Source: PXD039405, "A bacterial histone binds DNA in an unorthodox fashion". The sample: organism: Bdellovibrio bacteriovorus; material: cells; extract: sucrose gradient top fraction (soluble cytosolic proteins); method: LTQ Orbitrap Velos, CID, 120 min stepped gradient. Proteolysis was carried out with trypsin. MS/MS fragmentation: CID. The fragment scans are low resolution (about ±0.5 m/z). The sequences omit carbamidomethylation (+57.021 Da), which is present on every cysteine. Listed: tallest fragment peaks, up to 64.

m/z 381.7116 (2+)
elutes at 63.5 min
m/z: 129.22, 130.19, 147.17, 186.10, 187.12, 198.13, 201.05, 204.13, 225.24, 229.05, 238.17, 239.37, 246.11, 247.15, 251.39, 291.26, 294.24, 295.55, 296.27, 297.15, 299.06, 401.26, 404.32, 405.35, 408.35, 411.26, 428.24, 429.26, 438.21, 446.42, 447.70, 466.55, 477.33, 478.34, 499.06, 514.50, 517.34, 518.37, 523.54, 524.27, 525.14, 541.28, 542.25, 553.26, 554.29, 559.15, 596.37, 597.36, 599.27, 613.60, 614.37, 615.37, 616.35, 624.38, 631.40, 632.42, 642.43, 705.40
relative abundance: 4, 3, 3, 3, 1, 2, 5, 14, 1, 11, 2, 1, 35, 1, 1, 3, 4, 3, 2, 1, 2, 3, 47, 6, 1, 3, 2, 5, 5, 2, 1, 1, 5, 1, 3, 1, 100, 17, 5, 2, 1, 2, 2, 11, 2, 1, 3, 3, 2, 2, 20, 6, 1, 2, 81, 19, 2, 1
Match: MNLSIGK
Match confidence: high, 99%
Not ruled out: none
Molecular formula: C32H59N9O10S | Theoretical neutral mass: 761.4106 Da | Precursor mass error: -2.5 ppm | Share of listed intensity explained: 79% | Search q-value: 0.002 | Neutral mass: 761.409 Da
Matched peaks: 129.22 (y1-H2O) | 147.17 (y1) | 186.10 (y2-H2O) | 204.13 (y2) | 229.05 (b2-NH3) | 246.11 (b2) | 404.32 (y4) | 405.35 (y4 13C) | 428.24 (b4-H2O) | 429.26 (b4-NH3) | 517.34 (y5) | 518.37 (y5 13C) | 541.28 (b5-H2O) | 614.37 (y6-NH3) | 615.37 (y6-NH3 13C) | 631.40 (y6) | 632.42 (y6 13C)